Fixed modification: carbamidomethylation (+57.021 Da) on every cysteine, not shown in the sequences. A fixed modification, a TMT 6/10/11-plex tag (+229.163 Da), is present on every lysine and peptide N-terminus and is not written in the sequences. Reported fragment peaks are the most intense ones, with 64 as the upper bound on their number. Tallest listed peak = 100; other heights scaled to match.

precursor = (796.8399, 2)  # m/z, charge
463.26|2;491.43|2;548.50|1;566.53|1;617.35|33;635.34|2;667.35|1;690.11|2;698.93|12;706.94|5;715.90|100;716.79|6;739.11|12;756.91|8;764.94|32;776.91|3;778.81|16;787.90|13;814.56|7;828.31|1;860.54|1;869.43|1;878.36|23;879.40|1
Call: GGFGS[+79.9663]PGGGSGGM[+15.9949]SR
Certainty: highly likely
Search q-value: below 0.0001 | Species: Homo sapiens | Observed mass: 1591.665 Da | Stretches of unproven order: G1-F3, G4-S5, P6-R15
Identified fragments: [(463.26, "a3+"), (491.43, "b3+"), (617.35, "b5-H3PO4+"), (787.90, "precursor-H2O++"), (878.36, "y10+"), (879.40, "y10+ isotope")]

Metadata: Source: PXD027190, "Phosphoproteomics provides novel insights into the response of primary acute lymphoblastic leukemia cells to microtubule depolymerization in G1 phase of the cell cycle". The biological source of the sample is Homo sapiens. Experimental condition: strain: ALL-5 primary acute lymphoblastic leukemia cells; material: cells (G1 phase, elutriated); health: acute lymphoblastic leukemia; medium: Iscove's Modified Dulbecco's Medium with supplements; extract: phosphopeptide enriched (TiO2 and Fe-NTA). Protease for the digest: trypsin. Acquisition was done on Orbitrap Fusion Lumos. Fragments were measured at unit resolution, so match them within 0.5 m/z.